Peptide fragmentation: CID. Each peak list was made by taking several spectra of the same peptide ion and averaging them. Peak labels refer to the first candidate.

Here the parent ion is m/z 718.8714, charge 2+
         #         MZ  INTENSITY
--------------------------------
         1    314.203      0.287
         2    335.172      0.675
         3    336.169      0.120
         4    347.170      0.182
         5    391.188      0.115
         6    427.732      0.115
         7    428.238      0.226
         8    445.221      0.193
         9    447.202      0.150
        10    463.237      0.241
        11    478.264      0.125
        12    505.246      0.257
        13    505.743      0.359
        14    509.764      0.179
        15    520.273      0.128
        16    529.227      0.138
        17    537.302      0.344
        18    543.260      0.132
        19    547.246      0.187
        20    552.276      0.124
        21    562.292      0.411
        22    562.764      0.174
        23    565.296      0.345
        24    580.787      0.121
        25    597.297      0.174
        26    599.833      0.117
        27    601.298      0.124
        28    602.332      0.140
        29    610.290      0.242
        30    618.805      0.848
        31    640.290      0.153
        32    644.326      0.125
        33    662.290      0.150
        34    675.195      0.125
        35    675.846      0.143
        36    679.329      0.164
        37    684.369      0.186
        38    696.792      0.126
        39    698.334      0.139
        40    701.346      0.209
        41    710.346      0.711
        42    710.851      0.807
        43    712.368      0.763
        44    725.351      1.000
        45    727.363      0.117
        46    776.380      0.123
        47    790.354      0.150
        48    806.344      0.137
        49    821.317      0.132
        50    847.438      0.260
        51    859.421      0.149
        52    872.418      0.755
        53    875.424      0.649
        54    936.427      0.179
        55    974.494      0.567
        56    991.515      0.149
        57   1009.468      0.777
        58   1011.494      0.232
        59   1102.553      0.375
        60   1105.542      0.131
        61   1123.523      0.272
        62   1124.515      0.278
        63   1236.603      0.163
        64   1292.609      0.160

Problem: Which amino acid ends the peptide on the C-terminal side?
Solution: Lysine (K)

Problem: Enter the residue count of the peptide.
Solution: It contains 12 residues.

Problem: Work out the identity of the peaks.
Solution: y3 335.172; y4 463.237; y5 562.292; y6 725.351; y7 872.418; y8 1009.468; y8^2 505.246; y9 1123.523; y10 1236.603; y10^2 618.805; b3 314.203; b4 428.238; b5 565.296; b6 712.368; b7 875.424; b8 974.494; b9 1102.553; y4-H2O 445.221; y10-NH3^2 610.290; b9-NH3^2 543.260; a5 537.302; a6 684.369; a7 847.438; precursor-NH3^2 710.346; int YVQ 391.188; int LLNH 478.264; y3 isotope 336.169; precursor-NH3^2 isotope 710.851; y9 isotope 1124.515

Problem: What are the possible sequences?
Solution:
1. SLLNHFYVQMGK - 0.99